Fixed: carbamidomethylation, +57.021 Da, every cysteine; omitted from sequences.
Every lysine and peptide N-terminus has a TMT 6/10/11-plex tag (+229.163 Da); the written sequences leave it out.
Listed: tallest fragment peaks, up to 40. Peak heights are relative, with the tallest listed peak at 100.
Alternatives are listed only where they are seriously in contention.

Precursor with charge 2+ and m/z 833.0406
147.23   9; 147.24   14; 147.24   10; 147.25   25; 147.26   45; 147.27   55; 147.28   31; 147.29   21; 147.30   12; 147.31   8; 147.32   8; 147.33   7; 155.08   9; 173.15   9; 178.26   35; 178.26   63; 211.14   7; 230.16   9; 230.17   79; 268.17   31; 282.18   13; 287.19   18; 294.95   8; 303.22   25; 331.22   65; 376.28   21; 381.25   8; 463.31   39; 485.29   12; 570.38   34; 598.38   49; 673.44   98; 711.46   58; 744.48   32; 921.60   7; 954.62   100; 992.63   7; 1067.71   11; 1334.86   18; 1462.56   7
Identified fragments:
155.08: internal PG
211.14: internal IP
230.17: tag ion
268.17: internal PGI
282.18: internal PLA
303.22: a1
331.22: b1
376.28: y1
381.25: internal PGII
463.31: y2
485.29: b3
570.38: a4
598.38: b4
673.44: y4
711.46: b5
744.48: y5
921.60: b7
954.62: y7
992.63: b8
1067.71: y8
1334.86: y11
First choice: TPGIIPLAPISK (0.99)
Modified residues: only the fixed ones | Elemental formula: C73[13C]8H139N15[15N]2O19 | Calculated monoisotopic mass: 1664.0642 Da | Mass error: +1.5 ppm | Explained intensity: 65% | Protein's organism: Cricetulus griseus | Neutral mass: 1664.067 Da | Residues whose order the peaks leave open: P2-G3, P6-L7, P9-I10

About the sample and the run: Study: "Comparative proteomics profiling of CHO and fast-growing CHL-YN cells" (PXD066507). The material is from Cricetulus griseus. Sample details: tmt channels: CHO-K1-IgG cells, CHL-YN-IgG cells, lung tissue (triplicates); fraction: 23. The proteins had been digested by trypsin. The instrument was Orbitrap Fusion Lumos, and the fragmentation method was HCD.